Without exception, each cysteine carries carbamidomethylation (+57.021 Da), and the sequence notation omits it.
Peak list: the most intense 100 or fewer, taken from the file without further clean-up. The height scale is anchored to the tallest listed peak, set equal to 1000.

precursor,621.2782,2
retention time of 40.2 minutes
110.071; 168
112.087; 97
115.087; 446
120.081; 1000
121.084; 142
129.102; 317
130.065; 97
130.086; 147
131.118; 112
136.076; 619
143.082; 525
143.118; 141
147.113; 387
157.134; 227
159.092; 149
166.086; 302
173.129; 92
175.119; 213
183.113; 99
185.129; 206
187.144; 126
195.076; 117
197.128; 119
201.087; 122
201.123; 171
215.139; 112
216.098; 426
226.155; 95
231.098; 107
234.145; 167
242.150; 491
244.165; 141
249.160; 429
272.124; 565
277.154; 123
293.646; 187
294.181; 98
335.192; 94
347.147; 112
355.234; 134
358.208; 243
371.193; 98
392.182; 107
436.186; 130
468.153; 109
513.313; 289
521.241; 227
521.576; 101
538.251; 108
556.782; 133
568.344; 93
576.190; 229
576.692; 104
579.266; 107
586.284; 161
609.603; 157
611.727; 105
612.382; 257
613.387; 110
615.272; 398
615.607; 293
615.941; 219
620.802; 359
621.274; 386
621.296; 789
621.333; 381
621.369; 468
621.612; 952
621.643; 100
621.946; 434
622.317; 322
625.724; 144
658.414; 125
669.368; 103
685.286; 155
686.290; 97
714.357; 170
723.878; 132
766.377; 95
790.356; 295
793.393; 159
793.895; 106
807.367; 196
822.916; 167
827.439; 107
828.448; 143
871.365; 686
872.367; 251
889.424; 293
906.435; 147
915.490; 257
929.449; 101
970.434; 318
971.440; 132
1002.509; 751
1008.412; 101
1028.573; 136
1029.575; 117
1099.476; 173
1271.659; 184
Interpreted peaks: 147.113 -> y1 +K; 294.181 -> y2 +F; 538.251 -> y4 +DE; 685.286 -> y5 +M(+15.99); 871.365 -> y6 +W; 436.186 -> y6 2+; 970.434 -> y7 +V; 1099.476 -> y8 +E; 143.082 -> b2 +AA; 272.124 -> b3 +E; 371.193 -> b4 +V; 129.102 -> y1-H2O; 130.086 -> y1-NH3; 277.154 -> y2-NH3; 807.367 -> y6-CH4SO; 906.435 -> y7-CH4SO; 115.087 -> a2; 621.274 -> parent 2+; 120.081 -> imm. F; 159.092 -> imm. W; 121.084 -> imm. F 13C; 686.290 -> y5 13C; 872.367 -> y6 13C; 971.440 -> y7 13C
Possible identities:
  AAEVWM(+15.99)DEFK 95%
Calculated monoisotopic mass: 1240.5434 Da
Error: -1.3 ppm
Intensity explained: 29%
Cleavages seen: 7 of 9
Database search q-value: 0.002
From protein: Polypeptide N-acetylgalactosaminyltransferase 12 (GALNT12, Q8IXK2)
Taxon: Homo sapiens
Residues whose order the peaks leave open: D7-E8

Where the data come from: The sample is from Homo sapiens. The study compares the proteomes of primary human blood monocyte-derived macrophages with the macrophage-like cell line models THP-1 and BLaER1. Cells were left untreated or stimulated with IFN-gamma or IL-4 for 6, 24 or 48 hours and analysed by label-free proteomics alongside metabolic assays. These runs are primary macrophages from one donor, IFN-gamma-stimulated or untreated at 48 hours. The sample: material: PBMC-derived macrophages; treatment: IFN-gamma; dose: 10 ng/mL; time: 48 h; medium: RPMI-1640 with 5% human serum and M-CSF. Enzyme: trypsin. MS instrument: Orbitrap Exploris 480 | fragmentation: HCD.